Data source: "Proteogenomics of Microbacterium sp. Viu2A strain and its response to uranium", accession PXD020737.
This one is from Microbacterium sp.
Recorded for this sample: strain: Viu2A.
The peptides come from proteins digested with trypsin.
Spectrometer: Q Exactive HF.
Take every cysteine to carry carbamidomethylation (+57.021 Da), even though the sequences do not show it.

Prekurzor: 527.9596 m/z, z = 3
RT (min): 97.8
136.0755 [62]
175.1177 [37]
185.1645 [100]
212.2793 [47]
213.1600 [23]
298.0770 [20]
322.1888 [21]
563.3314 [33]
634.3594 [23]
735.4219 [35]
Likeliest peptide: VILTGAYETAQLFR, high, 90%
PTMs: none
Molecular formula: C73H116N18O21
Monoisotopic mass: 1580.8562 Da
Precursor error: +0.5 ppm
Explained intensity: 83%
Cleavages seen: 6 of 13
Neutral mass: 1580.857 Da
Order not shown by the fragments: V1-I2, L3-E8, Q11-L12
Peaks accounted for:
m/z 175.1177: y(1)+
m/z 322.1888: y(2)+
m/z 563.3314: y(4)+
m/z 634.3594: y(5)+
m/z 735.4219: y(6)+
m/z 213.1600: b(2)+
m/z 185.1645: a(2)+
m/z 136.0755: Imm-Y